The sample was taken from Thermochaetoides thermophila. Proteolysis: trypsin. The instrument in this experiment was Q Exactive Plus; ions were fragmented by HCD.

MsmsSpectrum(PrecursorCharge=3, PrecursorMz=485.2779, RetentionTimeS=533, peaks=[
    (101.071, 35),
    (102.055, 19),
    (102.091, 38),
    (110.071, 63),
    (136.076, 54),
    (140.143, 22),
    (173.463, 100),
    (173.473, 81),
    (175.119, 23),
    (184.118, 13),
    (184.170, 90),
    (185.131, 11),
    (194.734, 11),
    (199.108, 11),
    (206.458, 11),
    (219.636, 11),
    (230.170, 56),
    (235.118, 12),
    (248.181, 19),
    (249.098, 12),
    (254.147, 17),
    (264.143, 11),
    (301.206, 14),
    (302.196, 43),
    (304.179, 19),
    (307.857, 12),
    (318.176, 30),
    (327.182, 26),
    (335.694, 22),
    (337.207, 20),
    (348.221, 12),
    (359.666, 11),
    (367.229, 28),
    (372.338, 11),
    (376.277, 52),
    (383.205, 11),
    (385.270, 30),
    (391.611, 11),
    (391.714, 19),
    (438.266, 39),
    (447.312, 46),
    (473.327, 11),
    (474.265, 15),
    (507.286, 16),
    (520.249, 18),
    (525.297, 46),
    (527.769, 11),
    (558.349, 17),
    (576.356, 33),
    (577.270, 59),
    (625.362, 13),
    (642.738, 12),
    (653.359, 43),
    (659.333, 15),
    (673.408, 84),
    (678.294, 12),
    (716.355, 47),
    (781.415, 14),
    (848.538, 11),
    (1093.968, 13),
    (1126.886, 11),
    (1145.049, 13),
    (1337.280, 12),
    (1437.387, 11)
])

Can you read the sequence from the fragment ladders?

Precursor m/z = 485.2779, charge = 3+, neutral mass = 1452.812 Da.

Reading from the C-terminal end, the y series starts at water plus a proton (19.018):
y1 376.277: +357.259 = K(+229.16)
y2 447.312: +71.035 = A
y3 576.356: +129.044 = E
y4 673.408: +97.052 = P
From the last y ion up to MH+: 780.41 = a gap, left open

b ions in order from the N-terminus, measured from a proton (1.007):
b1 367.229: +366.222 = H with the terminal +229.16
b2 438.266: +71.037 = A
b3 525.297: +87.031 = S
b4 653.359: +128.062 = Q
b5 781.415: +128.056 = Q

The matching sequence is (+229.16)-HASQQPEAK(+229.16), which has a calculated mass of 1452.809 Da.

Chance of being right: 99%
Peaks accounted for: 101.071 [immonium Q]; 102.055 [immonium E]; 110.071 [immonium H]; 184.118 [b1++]; 219.636 [b2++]; 230.170 [tag ion]; 254.147 [b3-H2O++]; 318.176 [b4-H2O++]; 327.182 [b4++]; 337.207 [y4++]; 367.229 [b1]; 376.277 [y1]; 438.266 [b2]; 447.312 [y2]; 507.286 [b3-H2O]; 525.297 [b3]; 558.349 [y3-H2O]; 576.356 [y3]; 625.362 [a4]; 653.359 [b4]; 673.408 [y4]; 781.415 [b5]